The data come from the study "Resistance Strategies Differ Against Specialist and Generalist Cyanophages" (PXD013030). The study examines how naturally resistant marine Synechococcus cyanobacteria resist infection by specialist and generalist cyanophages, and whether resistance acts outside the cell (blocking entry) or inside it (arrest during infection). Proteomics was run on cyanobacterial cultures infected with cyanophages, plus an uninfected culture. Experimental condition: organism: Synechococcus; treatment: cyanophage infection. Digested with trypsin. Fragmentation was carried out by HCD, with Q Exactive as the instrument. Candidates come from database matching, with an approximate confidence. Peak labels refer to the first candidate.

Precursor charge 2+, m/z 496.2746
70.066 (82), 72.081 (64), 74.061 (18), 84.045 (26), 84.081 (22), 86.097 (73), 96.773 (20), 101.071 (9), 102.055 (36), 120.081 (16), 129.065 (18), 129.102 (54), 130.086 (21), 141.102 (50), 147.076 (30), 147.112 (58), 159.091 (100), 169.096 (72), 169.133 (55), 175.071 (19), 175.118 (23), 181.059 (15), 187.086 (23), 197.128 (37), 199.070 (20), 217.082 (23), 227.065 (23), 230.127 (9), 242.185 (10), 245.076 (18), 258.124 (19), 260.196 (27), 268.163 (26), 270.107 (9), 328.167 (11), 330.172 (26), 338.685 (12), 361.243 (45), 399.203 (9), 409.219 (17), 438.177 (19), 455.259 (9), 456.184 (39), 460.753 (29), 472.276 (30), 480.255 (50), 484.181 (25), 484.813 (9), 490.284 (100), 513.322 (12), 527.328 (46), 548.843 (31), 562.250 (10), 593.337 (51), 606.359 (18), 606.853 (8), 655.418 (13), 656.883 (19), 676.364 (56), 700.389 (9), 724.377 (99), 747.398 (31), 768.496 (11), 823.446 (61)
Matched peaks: y(1) = 175.118, y(3) = 409.219, y(4) = 480.255, y(5) = 593.337, y(6) = 724.377, y(7) = 823.446, y(8) 2+ = 460.753, b(2) = 169.096, b(3) = 268.163, b(4) = 399.203, a(2) = 141.102, PVM internal = 328.167, imm(P) = 70.066, imm(V) = 72.081, imm(L/I) = 86.097
Possible peptides:
* APVMLAAYR (99%)
PTMs: none
Molecular formula: C45H74N12O11S
Calculated mass: 990.5321 Da
Error: +2.6 ppm
Matched intensity: 35%
Cleavages seen: 7 of 8
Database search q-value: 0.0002
Precursor neutral mass: 990.535 Da
Stretches of unproven order: A7-Y8
Probable co-eluting peptide: EDAWETLK (2+, m/z 496.24): y(1) = 147.112, b(2) = 245.076, y(2) = 260.196, y(3) = 361.243, y(4) = 490.284, y(5) = 676.364, y(6) = 747.398